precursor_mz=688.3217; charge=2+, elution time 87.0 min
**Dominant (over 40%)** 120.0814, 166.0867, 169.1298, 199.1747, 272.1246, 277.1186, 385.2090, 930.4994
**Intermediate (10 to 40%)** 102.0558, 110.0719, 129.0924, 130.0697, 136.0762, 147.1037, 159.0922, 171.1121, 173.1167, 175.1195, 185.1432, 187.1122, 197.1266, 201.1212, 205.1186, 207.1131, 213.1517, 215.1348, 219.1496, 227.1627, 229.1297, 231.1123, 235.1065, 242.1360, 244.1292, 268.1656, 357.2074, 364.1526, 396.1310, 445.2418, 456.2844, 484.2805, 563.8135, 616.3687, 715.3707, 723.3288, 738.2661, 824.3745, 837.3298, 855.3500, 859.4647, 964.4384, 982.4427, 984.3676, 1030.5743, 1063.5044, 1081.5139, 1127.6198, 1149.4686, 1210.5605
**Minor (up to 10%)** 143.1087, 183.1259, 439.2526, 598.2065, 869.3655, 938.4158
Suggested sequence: LLDEDHTGTVEF [very strong]
Modified residues: none
Monoisotopic mass: 1374.6303 Da
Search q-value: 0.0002
Protein match: Cornulin (CRNN, Q9UBG3)
Protein positions: 60-71
Species: Homo sapiens
Order not shown by the fragments: D3-H6, G8-T9
Interpreted peaks:
m/z 102.06: imm E
m/z 110.07: imm H
m/z 120.08: imm F
m/z 166.09: y(1)+
m/z 277.12: y(2)-H2O+
m/z 723.33: b(6)+
m/z 824.37: b(7)+
m/z 964.44: b(9)-H2O+
m/z 982.44: b(9)+
m/z 1063.50: b(10)-H2O+
m/z 1081.51: b(10)+
m/z 1149.47: y(10)+
m/z 1210.56: b(11)+

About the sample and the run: The sample originates from Homo sapiens. Sample conditions: material: saliva. Protease: trypsin. MS instrument: Q Exactive.